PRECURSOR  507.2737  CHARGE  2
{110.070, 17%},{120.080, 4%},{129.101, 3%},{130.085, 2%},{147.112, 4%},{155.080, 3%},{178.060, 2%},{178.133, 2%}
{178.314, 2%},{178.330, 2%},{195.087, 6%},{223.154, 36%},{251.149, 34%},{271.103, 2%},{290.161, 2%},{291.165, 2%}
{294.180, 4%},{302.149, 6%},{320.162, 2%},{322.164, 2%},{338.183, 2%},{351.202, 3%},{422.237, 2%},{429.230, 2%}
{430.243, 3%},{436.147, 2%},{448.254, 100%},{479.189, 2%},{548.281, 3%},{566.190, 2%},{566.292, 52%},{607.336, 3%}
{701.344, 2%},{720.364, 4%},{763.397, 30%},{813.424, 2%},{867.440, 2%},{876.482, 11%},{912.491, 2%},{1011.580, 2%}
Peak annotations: y4 = 448.254; b5 = 566.292; a2 = 223.154; b2 = 251.149; y7 = 763.397; imm(H) = 110.070; y8 = 876.482; int. PGF = 302.149; b7 = 720.364; y1 = 147.112; imm(F) = 120.080; y2 = 294.180; y4-H2O = 430.243; y1-H2O = 129.101; y3 = 351.202; b5-H2O = 548.281; int. PG = 155.080; b8 = 867.440; y1-NH3 = 130.085; int. ISLD = 429.230; b3 = 338.183
ID: HISLDPGFK
How sure: 99%
Competing matches: none
Elemental formula: C47H72N12O13
Explained intensity: 89%
Bonds covered: 7 of 8
Precursor neutral mass: 1012.533 Da
Stretches of unproven order: L4-D5

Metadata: Organisms in this study: Yarrowia lipolytica and Rhodotorula toruloides. The sample: strain: IFO0880; material: cells; method: label-free data-dependent acquisition, Orbitrap Fusion Lumos. Digestion enzyme: trypsin. The peptide ions were fragmented by HCD.